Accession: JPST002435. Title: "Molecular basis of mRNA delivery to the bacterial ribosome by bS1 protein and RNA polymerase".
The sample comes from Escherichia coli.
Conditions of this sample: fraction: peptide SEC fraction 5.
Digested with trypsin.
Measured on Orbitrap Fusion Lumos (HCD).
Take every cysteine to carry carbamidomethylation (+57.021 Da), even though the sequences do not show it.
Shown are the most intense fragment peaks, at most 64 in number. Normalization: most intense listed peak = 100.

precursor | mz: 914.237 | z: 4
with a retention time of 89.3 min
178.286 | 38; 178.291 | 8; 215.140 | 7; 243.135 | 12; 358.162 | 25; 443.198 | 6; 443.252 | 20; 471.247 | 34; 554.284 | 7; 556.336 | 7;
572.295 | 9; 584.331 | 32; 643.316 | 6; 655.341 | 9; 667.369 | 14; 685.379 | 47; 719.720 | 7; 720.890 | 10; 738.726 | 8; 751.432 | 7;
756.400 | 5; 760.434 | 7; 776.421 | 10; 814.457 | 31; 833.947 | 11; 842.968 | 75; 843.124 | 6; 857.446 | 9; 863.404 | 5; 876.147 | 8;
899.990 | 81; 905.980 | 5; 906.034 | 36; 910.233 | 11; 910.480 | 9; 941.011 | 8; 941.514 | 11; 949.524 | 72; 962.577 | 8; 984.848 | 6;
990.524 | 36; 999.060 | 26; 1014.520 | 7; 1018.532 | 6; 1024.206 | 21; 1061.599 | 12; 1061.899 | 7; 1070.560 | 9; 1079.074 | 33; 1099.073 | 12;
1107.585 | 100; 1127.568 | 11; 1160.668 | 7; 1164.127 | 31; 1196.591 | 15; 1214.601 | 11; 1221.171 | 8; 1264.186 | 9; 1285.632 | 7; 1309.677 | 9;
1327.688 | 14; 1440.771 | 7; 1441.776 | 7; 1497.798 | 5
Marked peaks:
| m/z | ion |
|---|---|
| 760.434 | y8 |
| 1061.599 | y11 |
| 1160.668 | y12 |
| 814.457 | y17²⁺ |
| 842.968 | y18²⁺ |
| 899.990 | y19²⁺ |
| 949.524 | y20²⁺ |
| 999.060 | y21²⁺ |
| 1079.074 | y22²⁺ |
| 719.720 | y22³⁺ |
| 1107.585 | y23²⁺ |
| 738.726 | y23³⁺ |
| 1164.127 | y24²⁺ |
| 776.421 | y24³⁺ |
| 1264.186 | y26²⁺ |
| 843.124 | y26³⁺ |
| 876.147 | y27³⁺ |
| 990.524 | y30³⁺ |
| 1024.206 | y31³⁺ |
| 1061.899 | y32³⁺ |
| 243.135 | b2 |
| 358.162 | b3 |
| 471.247 | b4 |
| 584.331 | b5 |
| 685.379 | b6 |
| 1127.568 | b10 |
| 1214.601 | b11 |
| 1327.688 | b12 |
| 1440.771 | b13 |
| 1497.798 | b14 |
| 941.011 | y20-NH3²⁺ |
| 1070.560 | y22-NH3²⁺ |
| 1099.073 | y23-NH3²⁺ |
| 667.369 | b6-H2O |
| 1196.591 | b11-H2O |
| 1309.677 | b12-H2O |
| 215.140 | a2 |
| 443.252 | a4 |
| 556.336 | a5 |
| 443.198 | internal PMDV |
| 643.316 | internal PMDVSI |
| 941.514 | y20-NH3²⁺ M+1 |
| 1441.776 | b13 M+1 |
Assignment: LEDIITPMDVSIIGCVVNGPGEALVSTLGVTGGNKK
Posterior probability: 99%
Molecular formula: C158H269N41O53S2
Bond coverage: 19 of 35
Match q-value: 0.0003
From protein: 4-hydroxy-3-methylbut-2-en-1-yl diphosphate synthase (flavodoxin) (ispG, P62622)
Protein positions: 291-326
Organism: Escherichia coli
Measured neutral mass: 3652.919 Da